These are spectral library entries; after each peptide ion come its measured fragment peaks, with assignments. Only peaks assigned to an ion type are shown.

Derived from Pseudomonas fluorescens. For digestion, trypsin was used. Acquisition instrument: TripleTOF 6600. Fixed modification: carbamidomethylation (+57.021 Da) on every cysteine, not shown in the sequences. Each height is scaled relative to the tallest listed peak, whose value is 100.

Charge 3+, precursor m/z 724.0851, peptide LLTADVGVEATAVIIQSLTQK
86.098[18] [imm. L/I]
199.182[10] [a2]
227.175[18] [b2]
376.218[40] [y3]
409.246[3] [y7^2+]
489.297[13] [y4]
576.334[47] [y5]
613.360[12] [b6]
670.371[5] [b7]
686.385[6] [y6-18]
687.377[6] [y6-17]
704.393[70] [y6]
751.434[4] [b8-18]
769.447[10] [b8]
799.453[3] [y7-18]
800.466[4] [y7-17]
817.474[85] [y7]
880.488[2] [b9-18]
913.542[4] [y8-17]
930.562[100] [y8]
969.539[3] [b10]
1012.589[2] [y9-17]
1029.634[36] [y9]
1052.568[6] [b11-18]
1070.582[3] [b11]
1100.678[6] [y10]
1123.604[13] [b12-18]
1141.609[9] [b12]
1201.705[5] [y11]
1222.661[3] [b13-18]
1240.686[25] [b13]
1272.750[4] [y12]
1335.746[2] [b14-18]
1353.768[18] [b14]
1401.784[5] [y13]
1663.937[4] [b17-18]
1777.010[6] [b18-18]
1944.055[10] [y19]
Assignment confidence: 99%